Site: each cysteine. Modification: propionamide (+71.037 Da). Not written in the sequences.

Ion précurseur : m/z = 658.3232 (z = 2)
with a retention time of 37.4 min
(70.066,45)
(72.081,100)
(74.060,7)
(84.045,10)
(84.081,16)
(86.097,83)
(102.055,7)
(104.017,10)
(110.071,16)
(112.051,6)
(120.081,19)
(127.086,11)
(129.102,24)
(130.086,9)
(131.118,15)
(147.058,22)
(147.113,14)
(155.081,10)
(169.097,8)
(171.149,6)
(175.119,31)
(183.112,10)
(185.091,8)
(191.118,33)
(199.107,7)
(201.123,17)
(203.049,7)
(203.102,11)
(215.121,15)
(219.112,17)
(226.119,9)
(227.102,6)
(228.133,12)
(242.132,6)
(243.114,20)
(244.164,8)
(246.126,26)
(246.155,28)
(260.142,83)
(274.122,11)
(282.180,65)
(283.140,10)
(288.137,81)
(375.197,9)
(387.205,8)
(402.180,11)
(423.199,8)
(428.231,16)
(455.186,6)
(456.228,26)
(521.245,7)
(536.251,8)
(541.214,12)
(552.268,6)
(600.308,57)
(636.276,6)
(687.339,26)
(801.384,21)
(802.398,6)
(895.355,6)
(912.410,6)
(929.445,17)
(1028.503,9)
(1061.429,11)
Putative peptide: LCVQNSPQEAR
ID confidence: 99%
Modifications: only the fixed ones
Calculated mass: 1314.6350 Da
Mass error: -2.4 ppm
Backbone bonds with an ion: 8 of 10
Protein match: Cleavage stimulation factor subunit 2 (CSTF2, P33240)
Measured neutral mass: 1314.632 Da
Residues the ladder does not order: L1-C2, P7-Q8
Interpreted peaks:
175.119	y1
246.155	y2
375.197	y3
600.308	y5
687.339	y6
801.384	y7
929.445	y8
1028.503	y9
288.137	b2
387.205	b3
912.410	y8-NH3
260.142	a2
185.091	int. SP
226.119	int. PQ
228.133	int. VQ
246.126	int. CV-CO
274.122	int. CV
402.180	int. CVQ
70.066	immonium P
72.081	immonium V
84.045	immonium E-H2O
86.097	immonium L/I
102.055	immonium E

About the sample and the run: Taxonomy: Homo sapiens. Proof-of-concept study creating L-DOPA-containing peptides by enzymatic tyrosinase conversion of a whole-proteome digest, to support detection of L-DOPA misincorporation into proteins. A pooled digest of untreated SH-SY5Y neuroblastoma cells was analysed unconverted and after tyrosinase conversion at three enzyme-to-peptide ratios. Recorded for this sample: strain: SH-SY5Y; material: cell lysate tryptic digest (pooled, untreated cells); treatment: none (unconverted control digest); dose: none. Digestion: trypsin. Analysis was carried out on Q Exactive.